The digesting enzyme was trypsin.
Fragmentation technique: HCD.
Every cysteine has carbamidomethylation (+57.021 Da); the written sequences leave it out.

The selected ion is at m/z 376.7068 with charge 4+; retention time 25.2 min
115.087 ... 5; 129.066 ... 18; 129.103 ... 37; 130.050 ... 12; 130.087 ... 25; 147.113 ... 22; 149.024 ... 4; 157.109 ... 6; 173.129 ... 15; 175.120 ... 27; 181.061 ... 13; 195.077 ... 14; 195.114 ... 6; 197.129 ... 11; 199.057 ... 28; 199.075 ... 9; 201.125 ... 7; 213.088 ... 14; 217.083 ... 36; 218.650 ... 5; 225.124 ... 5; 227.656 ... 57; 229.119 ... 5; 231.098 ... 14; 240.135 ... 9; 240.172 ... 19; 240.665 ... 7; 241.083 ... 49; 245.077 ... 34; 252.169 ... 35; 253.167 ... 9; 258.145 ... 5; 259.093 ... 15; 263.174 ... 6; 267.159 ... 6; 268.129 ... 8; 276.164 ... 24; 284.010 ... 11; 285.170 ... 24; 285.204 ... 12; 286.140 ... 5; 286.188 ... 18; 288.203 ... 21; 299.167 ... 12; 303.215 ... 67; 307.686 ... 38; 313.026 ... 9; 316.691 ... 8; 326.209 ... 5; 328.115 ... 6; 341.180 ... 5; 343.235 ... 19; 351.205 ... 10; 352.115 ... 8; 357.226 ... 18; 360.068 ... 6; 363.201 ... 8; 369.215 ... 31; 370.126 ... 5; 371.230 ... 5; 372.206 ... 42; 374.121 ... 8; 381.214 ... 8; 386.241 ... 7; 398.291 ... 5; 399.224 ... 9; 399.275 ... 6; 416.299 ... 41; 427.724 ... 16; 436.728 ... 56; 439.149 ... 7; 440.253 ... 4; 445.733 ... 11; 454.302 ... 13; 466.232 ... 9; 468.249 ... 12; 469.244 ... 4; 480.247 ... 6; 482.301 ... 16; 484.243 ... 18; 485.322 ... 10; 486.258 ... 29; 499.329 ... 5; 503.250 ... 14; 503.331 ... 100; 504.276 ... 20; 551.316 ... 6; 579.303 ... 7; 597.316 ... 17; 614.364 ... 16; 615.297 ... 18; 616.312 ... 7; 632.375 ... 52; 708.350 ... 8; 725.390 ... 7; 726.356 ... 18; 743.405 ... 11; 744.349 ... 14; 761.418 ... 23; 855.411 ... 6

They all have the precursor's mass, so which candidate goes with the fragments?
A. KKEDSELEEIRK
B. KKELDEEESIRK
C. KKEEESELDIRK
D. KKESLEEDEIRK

Option: B; peptide: KKELDEEESIRK. Matched b and y ion counts: 6 for A, 14 for B, 6 for C and 6 for D.

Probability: 99%
Assignments:
m/z 503.33: y4
m/z 303.22: y2
m/z 632.38: y5
m/z 241.08: internal-EE-H2O
m/z 416.30: y3
m/z 307.69: y5-H2O(2+)
m/z 129.10: b2(2+)
m/z 217.08: internal-ES
m/z 252.17: y4(2+)
m/z 245.08: internal-DE
m/z 369.22: b3-NH3
m/z 486.26: internal-KELD
m/z 130.09: y1-NH3
m/z 761.42: y6
m/z 147.11: y1
m/z 240.17: b2-NH3
m/z 357.23: internal-SIR
m/z 286.19: y2-NH3
m/z 614.36: y5-H2O
m/z 482.30: b4-NH3
m/z 173.13: internal-SI-CO
m/z 259.09: internal-EE
m/z 231.10: internal-EE-CO
m/z 503.25: y8(2+)
m/z 285.20: y2-H2O
m/z 299.17: b5-NH3(2+)
m/z 445.73: y7(2+)
m/z 485.32: y4-H2O
m/z 240.14: internal-KE-H2O
m/z 316.69: y5(2+)
m/z 381.21: y6(2+)
m/z 374.12: internal-DEE
m/z 201.13: internal-SI
m/z 386.24: b3
m/z 725.39: b6-H2O
m/z 399.28: y3-NH3
m/z 855.41: b7-NH3
m/z 398.29: y3-H2O
m/z 258.15: internal-KE
m/z 371.23: internal-KEL
m/z 229.12: internal-LD
m/z 499.33: b4